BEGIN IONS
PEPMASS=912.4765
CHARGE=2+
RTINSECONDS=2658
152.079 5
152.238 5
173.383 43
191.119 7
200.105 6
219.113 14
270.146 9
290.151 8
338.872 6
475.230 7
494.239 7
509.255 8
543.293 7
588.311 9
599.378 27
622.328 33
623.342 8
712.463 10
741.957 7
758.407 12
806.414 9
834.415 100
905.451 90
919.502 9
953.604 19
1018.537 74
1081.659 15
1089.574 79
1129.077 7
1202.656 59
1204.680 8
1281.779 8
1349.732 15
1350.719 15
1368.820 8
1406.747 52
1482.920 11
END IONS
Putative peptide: FAAQGFLALAPDLYNGR, probability 0.99
PTMs: none | Elemental formula: C85H126N22O23 | Calculated mass: 1822.9366 Da | Precursor error: +1.0 ppm | Cleavages seen: 11 of 16 | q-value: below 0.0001 | Observed mass: 1822.938 Da | Order not shown by the fragments: F1-A2, P11-D12, Y14-R17
Fragment matches: 191.119 -> a2 | 200.105 -> AQ internal | 219.113 -> b2 | 290.151 -> b3 | 475.230 -> b5 | 509.255 -> y4 | 622.328 -> y5 | 806.414 -> b8 | 834.415 -> y7 | 905.451 -> y8 | 919.502 -> b9 | 1018.537 -> y9 | 1089.574 -> y10 | 1202.656 -> y11 | 1349.732 -> y12 | 1406.747 -> y13

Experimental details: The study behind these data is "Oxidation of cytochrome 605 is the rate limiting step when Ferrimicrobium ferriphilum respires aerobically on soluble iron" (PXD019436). Derived from Ferrimicrobium acidiphilum DSM 19497. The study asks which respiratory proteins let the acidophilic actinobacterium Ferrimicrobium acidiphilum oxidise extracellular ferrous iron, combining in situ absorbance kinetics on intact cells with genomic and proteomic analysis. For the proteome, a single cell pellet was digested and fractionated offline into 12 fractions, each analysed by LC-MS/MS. Conditions of this sample: strain: DSM 19497; material: cells. Enzymatic digestion was performed using trypsin. Setup: Orbitrap Fusion, HCD.